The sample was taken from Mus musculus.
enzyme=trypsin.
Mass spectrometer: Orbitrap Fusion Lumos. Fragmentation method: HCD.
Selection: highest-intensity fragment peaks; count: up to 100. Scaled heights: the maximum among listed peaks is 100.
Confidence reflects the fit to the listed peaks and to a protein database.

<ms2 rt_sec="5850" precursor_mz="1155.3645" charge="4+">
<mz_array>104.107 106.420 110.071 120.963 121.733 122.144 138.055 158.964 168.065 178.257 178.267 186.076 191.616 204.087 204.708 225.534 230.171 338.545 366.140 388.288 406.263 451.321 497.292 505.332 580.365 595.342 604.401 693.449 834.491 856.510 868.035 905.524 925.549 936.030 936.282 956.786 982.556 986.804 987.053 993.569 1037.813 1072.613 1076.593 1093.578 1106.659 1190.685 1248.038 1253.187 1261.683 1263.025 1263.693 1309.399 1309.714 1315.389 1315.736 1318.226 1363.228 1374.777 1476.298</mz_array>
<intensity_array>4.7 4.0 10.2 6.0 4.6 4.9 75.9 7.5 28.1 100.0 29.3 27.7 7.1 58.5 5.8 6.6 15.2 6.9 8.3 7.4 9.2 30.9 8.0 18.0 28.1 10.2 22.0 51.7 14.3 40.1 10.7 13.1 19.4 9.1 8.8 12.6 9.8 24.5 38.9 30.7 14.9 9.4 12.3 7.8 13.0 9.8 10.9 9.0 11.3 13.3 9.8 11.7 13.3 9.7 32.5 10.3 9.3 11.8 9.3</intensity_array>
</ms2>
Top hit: (tmtpro)-TVVTEAGNLLK(tmtpro)DNATQEEILHYLEK(tmtpro) plus an N-glycan near 876 Da; its composition is open, taking the precursor as the M+1 isotope peak (good, 90%)
Fragment matches:
  451.321 y1
  580.365 y2
  693.449 y3
  856.510 y4
  993.569 y5
  497.292 y5++
  1106.659 y6
  406.263 b1
  505.332 b2
  604.401 b3
  834.491 b5
  905.524 b6
  1076.593 b8
  868.035 b11++
  925.549 b12++
  1261.683 b18++
  1318.226 b19++
  1374.777 b20++
  1309.714 b19-NH3++
  138.055 HexNAc fragment oxonium
  168.065 HexNAc-2H2O oxonium
  186.076 HexNAc-H2O oxonium
  204.087 HexNAc oxonium
  366.140 HexHexNAc oxonium
  936.030 Y0++++
  986.804 Y1++++
  1315.389 Y1+++
  110.071 imm H
  936.282 Y0++++ isotope
  987.053 Y1++++ isotope